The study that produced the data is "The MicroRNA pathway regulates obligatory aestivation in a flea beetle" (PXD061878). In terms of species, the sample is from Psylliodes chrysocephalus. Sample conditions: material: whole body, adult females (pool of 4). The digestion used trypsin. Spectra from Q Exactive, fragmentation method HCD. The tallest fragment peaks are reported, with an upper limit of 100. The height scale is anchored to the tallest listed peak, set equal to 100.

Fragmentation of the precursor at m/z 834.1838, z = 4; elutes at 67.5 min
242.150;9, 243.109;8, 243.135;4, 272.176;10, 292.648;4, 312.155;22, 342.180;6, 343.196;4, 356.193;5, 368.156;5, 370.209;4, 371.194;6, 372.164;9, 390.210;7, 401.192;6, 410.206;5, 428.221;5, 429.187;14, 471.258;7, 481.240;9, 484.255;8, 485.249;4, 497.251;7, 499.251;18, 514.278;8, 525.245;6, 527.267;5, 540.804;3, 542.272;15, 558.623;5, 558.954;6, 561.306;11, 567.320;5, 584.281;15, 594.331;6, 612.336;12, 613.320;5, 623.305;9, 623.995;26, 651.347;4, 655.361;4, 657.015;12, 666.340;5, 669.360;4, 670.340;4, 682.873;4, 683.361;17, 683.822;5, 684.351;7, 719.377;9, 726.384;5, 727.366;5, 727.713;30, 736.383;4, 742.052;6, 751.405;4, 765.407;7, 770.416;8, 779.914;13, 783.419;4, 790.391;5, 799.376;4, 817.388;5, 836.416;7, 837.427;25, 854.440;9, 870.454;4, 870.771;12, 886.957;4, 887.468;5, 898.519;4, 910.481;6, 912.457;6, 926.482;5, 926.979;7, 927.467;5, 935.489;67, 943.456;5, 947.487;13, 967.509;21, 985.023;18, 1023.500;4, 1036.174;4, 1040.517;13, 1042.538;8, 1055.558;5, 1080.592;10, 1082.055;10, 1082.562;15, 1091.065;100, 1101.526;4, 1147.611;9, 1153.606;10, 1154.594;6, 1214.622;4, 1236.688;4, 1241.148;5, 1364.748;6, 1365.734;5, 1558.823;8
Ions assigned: b3 = 242.150; internal-GGQ = 243.109; internal-LE = 243.135; y6^2 = 292.648; internal-PDV = 312.155; y7^2 = 342.180; a4 = 343.196; internal-LGGQ = 356.193; b4 = 371.194; y4 = 390.210; b5-H2O = 410.206; b5 = 428.221; internal-GGQW = 429.187; a6 = 471.258; b6-H2O = 481.240; y11^2 = 484.255; internal-GQWI = 485.249; b6 = 499.251; y5 = 527.267; y12^2 = 540.804; y19^3 = 558.623; y19^3 13C = 558.954; y6 = 584.281; b7-H2O = 594.331; b7 = 612.336; internal-PDVPVD = 623.305; y21^3 = 623.995; b8-H2O = 651.347; y22^3 = 657.015; y7-NH3 = 666.340; b8 = 669.360; y16^2 = 682.873; y7 = 683.361; b9 = 726.384; y24^3 = 727.713; y17^2 = 751.405; y25^3 = 765.407; y18^2 = 779.914; b10-H2O = 836.416; y19^2 = 837.427; b10 = 854.440; y20^2 = 886.957; y10 = 910.481; y21-H2O^2 = 926.482; y21-NH3^2 = 926.979; y21^2 = 935.489; y11 = 967.509; y22^2 = 985.023; b11-NH3 = 1023.500; b11 = 1040.517; y23^2 = 1042.538; y12 = 1080.592; y24-H2O^2 = 1082.055; y24-NH3^2 = 1082.562; y24^2 = 1091.065; y25^2 = 1147.611; b12 = 1153.606; y14 = 1236.688; b27^2 = 1241.148; y16 = 1364.748; y18 = 1558.823
Best hit: GALEGALGGQWIPDVPVDGHGAGVIGGGIVGHGSAR
Probability correct: 99%
PTMs: none | Elemental formula: C146H229N45O45 | Precursor mass error: +1.4 ppm | Intensity explained: 75% | Bonds covered: 27 of 35 | Protein: Uncharacterized protein (PSYICH_LOCUS2887, A0A9P0G8D1) | Neutral mass: 3332.706 Da | Order taken from the database: G1-L3, G21-A22, G23-V24, G28-I29, G33-R36